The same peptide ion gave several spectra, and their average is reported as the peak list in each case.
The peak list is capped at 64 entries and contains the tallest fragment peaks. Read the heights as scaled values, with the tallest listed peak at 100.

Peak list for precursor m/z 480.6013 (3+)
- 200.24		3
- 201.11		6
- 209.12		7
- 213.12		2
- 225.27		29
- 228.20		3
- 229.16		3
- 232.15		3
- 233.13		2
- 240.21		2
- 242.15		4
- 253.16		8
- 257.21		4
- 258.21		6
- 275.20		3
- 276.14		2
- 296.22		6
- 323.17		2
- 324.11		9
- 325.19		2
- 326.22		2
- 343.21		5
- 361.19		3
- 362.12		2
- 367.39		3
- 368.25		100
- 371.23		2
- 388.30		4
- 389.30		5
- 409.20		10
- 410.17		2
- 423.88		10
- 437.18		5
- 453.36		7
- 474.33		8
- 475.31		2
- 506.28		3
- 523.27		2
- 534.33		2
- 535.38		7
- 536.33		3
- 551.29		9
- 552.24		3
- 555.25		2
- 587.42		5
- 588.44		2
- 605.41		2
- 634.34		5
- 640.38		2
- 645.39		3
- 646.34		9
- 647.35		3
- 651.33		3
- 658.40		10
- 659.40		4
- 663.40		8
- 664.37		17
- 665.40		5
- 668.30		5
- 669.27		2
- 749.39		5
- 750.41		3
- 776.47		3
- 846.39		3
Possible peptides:
#1 E(pyro)PDLNLLQFLQK - confident
PTMs: cyclisation to pyroglutamate on E1 | Theoretical neutral mass: 1438.7820 Da | Explained intensity: 31% | Bonds covered: 9 of 11 | Source protein: Protein YihD (yihD, P0ADP9) | Protein positions: 20-31 | Order taken from the database: E1-P2, Q11-K12
Fragment matches:
mz,ion
209.12,b(2)
257.21,y(2)-H2O
258.21,y(2)-NH3
275.20,y(2)
296.22,a(3)
324.11,b(3)
371.23,y(3)-NH3
388.30,y(3)
409.20,a(4)
437.18,b(4)
535.38,y(4)
536.33,y(4) 13C
551.29,b(5)
552.24,b(5) 13C
645.39,y(5)-H2O
646.34,y(5)-NH3 or b(6)-H2O
663.40,y(5)
664.37,b(6)
665.40,b(6) 13C
776.47,y(6)

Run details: Sample organism: Escherichia coli. The spectra were recorded with HCD fragmentation. Fragment masses are of low resolution, good to about 0.5 m/z.